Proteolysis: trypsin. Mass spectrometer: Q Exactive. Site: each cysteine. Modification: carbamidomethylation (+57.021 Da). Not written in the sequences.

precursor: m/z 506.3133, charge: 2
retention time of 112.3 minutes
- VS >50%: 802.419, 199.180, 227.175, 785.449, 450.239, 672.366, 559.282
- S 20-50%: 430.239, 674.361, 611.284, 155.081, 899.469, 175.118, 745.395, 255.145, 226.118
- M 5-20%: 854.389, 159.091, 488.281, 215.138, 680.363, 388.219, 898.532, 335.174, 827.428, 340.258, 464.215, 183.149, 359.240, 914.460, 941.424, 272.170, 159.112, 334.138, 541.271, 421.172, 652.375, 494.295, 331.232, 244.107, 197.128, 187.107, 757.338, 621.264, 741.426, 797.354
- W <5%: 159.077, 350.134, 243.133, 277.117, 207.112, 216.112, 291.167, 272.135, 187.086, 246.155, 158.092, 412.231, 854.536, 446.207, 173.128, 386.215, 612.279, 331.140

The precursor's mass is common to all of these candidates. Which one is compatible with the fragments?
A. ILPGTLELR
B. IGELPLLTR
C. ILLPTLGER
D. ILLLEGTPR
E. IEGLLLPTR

D, namely ILLLEGTPR. Match counts for b and y ions: 4 for A, 2 for B, 6 for C, 9 for D and 3 for E.

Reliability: confident
Annotated peaks: y1-17 (158.09) | int(GT) (159.08) | y1 (175.12) | a2 (199.18) | y4-17^2 (207.11) | int(LE-28) (215.14) | b2 (227.18) | int(LE) (243.13) | y2-17 (255.15) | y2 (272.17) | b3 (340.26) | y4-18 (412.23) | y4 (430.24) | y5-18 (541.27) | y5 (559.28) | y6 (672.37) | y7 (785.45) | y8 (898.53)
Likely also present: VSFGEYALK, 2+, precursor 507.27. Ions: b2 (187.11) | y3 (331.23) | y4 (494.30) | y6 (680.36) | y7 (827.43) | y8 (914.46)